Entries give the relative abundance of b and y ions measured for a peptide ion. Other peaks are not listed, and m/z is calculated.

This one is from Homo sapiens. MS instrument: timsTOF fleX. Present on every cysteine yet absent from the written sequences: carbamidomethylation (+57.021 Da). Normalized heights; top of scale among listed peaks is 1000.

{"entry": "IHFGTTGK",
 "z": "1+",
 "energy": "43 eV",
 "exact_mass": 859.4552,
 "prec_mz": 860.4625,
 "mzs": [251.1503, 610.3195, 657.3355, 714.3569, 747.3784],
 "intensities": [747, 1000, 1000, 676, 774],
 "label": ["b2", "y6", "b6", "b7", "y7"]}

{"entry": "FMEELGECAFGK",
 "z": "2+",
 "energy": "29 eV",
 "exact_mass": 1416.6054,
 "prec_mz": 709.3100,
 "mzs": [351.2027, 408.1588, 422.2398, 537.2014, 582.2704, 650.2854, 707.3069, 711.3130, 768.3345, 836.3495, 881.4186, 1010.4612, 1139.5038, 1214.4857, 1270.5442],
 "intensities": [481, 736, 768, 969, 542, 302, 248, 830, 1000, 85, 318, 426, 426, 582, 333],
 "label": ["y3", "b3", "y4", "b4", "y5", "b5", "b6", "y6", "y7", "b7", "y8", "y9", "y10", "b10", "y11"]}

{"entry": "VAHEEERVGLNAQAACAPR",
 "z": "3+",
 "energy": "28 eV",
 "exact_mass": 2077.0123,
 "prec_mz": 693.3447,
 "mzs": [308.1717, 503.2395, 566.2569, 574.2766, 617.8124, 645.3137, 692.3673, 788.3973, 821.4099, 844.4094, 885.9312, 958.4523, 989.9792, 1007.4905],
 "intensities": [1000, 780, 561, 890, 671, 915, 951, 561, 756, 695, 841, 402, 805, 439],
 "label": ["b3", "y4", "b5", "y5", "b11^2", "y6", "y13^2", "b15^2", "y15^2", "y8", "y16^2", "y9", "y18^2", "b9"]}

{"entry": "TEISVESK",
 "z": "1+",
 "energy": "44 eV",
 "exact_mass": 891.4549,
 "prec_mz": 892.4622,
 "mzs": [344.1816, 462.2558, 530.2820, 659.3246, 662.3719],
 "intensities": [894, 333, 1000, 960, 613],
 "label": ["b3", "y4", "b5", "b6", "y6"]}

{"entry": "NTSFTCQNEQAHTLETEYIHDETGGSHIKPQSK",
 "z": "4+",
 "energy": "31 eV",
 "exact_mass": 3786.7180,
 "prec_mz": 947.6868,
 "mzs": [450.1983, 551.2460, 587.3511, 700.4352, 711.2767, 898.9500],
 "intensities": [1000, 891, 422, 344, 141, 859],
 "label": ["b4", "b5", "y5", "y6", "b6", "y16^2"]}

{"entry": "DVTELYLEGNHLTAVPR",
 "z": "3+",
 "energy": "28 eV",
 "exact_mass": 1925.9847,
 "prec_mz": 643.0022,
 "mzs": [215.1026, 316.1503, 445.1929, 482.7698, 543.3250, 547.2911, 558.2770, 603.8331, 636.2988, 685.3647, 721.3403, 741.9068, 793.4679, 856.9520, 907.5108, 963.4670],
 "intensities": [221, 365, 403, 293, 359, 635, 182, 508, 354, 1000, 365, 448, 166, 503, 464, 398],
 "label": ["b2", "b3", "b4", "y9^2", "y5", "y10^2", "b5", "y11^2", "b11^2", "y12^2", "b6", "y13^2", "y7", "y15^2", "y8", "b8"]}

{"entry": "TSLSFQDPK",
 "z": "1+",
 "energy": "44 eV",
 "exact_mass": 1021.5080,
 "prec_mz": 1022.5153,
 "mzs": [244.1656, 389.2031, 487.2511, 536.2715, 634.3195, 664.3301, 721.3515, 779.3570, 834.4356, 921.4677],
 "intensities": [201, 276, 222, 335, 439, 130, 531, 1000, 197, 142],
 "label": ["y2", "b4", "y4", "b5", "y5", "b6", "y6", "b7", "y7", "y8"]}

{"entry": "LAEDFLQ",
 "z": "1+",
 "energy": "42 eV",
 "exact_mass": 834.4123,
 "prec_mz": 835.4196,
 "mzs": [260.1605, 314.1711, 407.2289, 429.1980, 522.2559, 576.2664, 651.2985, 689.3505, 722.3356],
 "intensities": [465, 570, 667, 544, 728, 562, 482, 1000, 816],
 "label": ["y2", "b3", "y3", "b4", "y4", "b5", "y5", "b6", "y6"]}

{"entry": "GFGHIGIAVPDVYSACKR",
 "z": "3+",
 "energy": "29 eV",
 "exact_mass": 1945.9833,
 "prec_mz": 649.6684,
 "mzs": [399.1775, 463.2446, 548.2662, 621.3137, 707.3617, 718.3718, 753.4042, 784.3770, 852.4727, 883.4454, 998.4724, 1095.5251],
 "intensities": [230, 440, 1000, 670, 610, 820, 420, 490, 900, 460, 420, 400],
 "label": ["b4", "y3", "y9^2", "y5", "b14^2", "y13^2", "b8", "y6", "b9", "y7", "y8", "y9"]}

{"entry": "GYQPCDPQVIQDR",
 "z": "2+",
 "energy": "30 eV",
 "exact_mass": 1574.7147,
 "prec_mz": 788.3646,
 "mzs": [349.1506, 418.2045, 531.2885, 630.3569, 721.2610, 855.4683, 946.3724, 970.4952, 1045.4408, 1158.5248, 1227.5786, 1401.6104],
 "intensities": [827, 815, 667, 457, 679, 951, 358, 494, 556, 383, 1000, 531],
 "label": ["b3", "y3", "y4", "y5", "b6", "y7", "b8", "y8", "b9", "b10", "y10", "b12"]}